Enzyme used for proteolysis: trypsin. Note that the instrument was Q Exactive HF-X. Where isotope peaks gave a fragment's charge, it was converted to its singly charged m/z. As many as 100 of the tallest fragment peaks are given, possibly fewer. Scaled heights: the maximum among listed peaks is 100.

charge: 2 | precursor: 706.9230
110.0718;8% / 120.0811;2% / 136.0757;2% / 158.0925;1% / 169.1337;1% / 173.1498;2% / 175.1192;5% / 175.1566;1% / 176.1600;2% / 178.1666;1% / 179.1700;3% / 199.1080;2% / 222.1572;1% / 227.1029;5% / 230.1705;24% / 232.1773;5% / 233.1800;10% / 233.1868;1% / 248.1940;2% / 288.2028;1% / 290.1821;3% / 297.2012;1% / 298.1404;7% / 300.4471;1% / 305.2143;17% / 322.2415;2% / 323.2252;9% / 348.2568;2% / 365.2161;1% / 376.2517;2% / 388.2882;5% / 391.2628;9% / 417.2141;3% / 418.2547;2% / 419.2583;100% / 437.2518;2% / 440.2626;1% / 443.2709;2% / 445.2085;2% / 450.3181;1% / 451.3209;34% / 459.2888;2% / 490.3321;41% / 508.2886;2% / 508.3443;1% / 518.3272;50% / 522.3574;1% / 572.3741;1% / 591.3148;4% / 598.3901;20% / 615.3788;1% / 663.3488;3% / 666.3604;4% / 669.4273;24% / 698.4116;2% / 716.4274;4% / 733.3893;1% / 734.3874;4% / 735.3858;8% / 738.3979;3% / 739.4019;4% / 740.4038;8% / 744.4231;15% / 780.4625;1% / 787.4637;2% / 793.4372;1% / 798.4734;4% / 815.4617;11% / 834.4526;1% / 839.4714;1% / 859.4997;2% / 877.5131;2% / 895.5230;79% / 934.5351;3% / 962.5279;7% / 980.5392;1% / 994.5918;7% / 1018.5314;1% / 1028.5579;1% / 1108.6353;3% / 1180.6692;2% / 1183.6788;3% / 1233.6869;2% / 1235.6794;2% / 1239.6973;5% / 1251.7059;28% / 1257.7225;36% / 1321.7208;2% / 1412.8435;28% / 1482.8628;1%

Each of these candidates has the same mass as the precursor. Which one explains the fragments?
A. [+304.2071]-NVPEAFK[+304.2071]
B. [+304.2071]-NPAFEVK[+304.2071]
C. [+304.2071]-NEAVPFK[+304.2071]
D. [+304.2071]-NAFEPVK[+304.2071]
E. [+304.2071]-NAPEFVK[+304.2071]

[+304.2071]-NVPEAFK[+304.2071], option A. b and y ion matches: 12 for A, 4 for B, 6 for C, 4 for D and 4 for E.

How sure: very high
Fragment assignments: 419.2583 b1; 895.5230 y5; 518.3272 b2; 490.3321 a2; 451.3209 y1; 1412.8435 precursor; 669.4273 y3; 598.3901 y2; 305.2143 cleaved tag; 744.4231 b4; 815.4617 b5; 391.2628 a1; 962.5279 b6; 994.5918 y6; 298.1404 int PEA; 227.1029 int PE; 798.4734 y4; 716.4274 a4; 934.5351 a6; 445.2085 int PEAF; 787.4637 a5; 877.5131 y5-H2O; 698.4116 precursor-NH3++; 199.1080 int PE-CO; 120.0811 F immonium; 780.4625 y4-H2O; 615.3788 b3